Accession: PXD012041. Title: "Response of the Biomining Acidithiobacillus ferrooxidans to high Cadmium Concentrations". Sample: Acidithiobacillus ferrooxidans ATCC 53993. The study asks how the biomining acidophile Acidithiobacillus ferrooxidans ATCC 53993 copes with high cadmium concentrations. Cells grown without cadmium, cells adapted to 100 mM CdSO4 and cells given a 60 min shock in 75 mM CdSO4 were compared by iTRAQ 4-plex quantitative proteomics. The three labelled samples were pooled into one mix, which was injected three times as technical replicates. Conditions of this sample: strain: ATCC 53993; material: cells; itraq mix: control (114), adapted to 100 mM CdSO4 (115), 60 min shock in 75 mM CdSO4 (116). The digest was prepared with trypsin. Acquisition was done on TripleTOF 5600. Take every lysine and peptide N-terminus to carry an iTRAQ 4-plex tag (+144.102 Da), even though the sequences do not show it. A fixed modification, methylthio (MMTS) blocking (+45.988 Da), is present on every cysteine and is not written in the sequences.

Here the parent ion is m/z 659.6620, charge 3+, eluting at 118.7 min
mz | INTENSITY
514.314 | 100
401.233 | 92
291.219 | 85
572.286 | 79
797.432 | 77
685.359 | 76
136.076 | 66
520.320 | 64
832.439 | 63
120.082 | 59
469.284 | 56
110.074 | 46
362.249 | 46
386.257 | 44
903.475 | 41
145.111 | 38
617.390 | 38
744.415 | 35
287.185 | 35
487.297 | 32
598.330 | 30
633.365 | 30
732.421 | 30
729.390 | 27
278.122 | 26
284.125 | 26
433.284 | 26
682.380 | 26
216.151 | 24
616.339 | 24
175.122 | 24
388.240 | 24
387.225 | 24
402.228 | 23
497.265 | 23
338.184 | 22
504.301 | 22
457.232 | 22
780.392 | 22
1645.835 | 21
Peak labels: [(175.122, "y1 +R"), (338.184, "y2 +Y"), (572.286, "y4 +YA"), (832.439, "y6 +FL"), (903.475, "y7 +A"), (401.233, "b2 +QQ"), (514.314, "b3 +L"), (797.432, "b6 +PAD"), (284.125, "int. PAD"), (120.082, "imm(F)"), (136.076, "imm(Y)"), (145.111, "tag ion")]
Ranking:
#1 QQLPADYNAFLYAYR (very strong)
PTMs: only the fixed ones | Molecular formula: C90[13C]3H133N22[15N]O25 | Monoisotopic mass: 1975.9914 Da | Mass error: -13.8 ppm | Explained intensity: 41% | Bond coverage: 8 of 14